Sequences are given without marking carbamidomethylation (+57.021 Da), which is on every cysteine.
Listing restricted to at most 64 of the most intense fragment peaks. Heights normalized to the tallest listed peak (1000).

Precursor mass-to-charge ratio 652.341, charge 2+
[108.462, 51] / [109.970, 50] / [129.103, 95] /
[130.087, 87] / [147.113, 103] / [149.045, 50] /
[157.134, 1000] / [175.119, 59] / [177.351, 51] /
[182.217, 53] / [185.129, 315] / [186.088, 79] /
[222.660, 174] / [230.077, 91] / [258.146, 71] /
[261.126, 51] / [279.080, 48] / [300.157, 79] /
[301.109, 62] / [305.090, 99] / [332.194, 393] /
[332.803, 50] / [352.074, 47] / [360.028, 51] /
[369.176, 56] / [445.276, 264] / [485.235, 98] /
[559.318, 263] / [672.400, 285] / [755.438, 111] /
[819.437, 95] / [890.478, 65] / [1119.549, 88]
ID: ALDNAM(ox)LNIGQK
How sure: 99%
Formula: C54H94N16O19S | Monoisotopic mass: 1302.6602 Da | Matched intensity: 80% | Bond coverage: 9 of 11 | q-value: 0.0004 | Taxon: Sordaria macrospora | Neutral mass: 1302.667 Da | Residues the ladder does not order: A1-L2, G10-Q11
Explained peaks: 147.113 -> y1 | 332.194 -> y3 | 445.276 -> y4 | 559.318 -> y5 | 672.400 -> y6 | 819.437 -> y7 | 890.478 -> y8 | 1119.549 -> y10 | 185.129 -> b2 | 300.157 -> b3 | 485.235 -> b5 | 129.103 -> y1-18 | 130.087 -> y1-17 | 258.146 -> y2-17 | 755.438 -> y7-64 | 157.134 -> a2 | 186.088 -> internal-NA | 230.077 -> internal-DN | 261.126 -> internal-M(ox)L

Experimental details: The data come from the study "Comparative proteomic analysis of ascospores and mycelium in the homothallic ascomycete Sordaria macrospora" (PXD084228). The sample derives from Sordaria macrospora. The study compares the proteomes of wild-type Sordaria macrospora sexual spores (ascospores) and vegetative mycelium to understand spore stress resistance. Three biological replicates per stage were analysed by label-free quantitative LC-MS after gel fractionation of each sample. The digestion used trypsin. Run on Q Exactive HF, fragmented with HCD.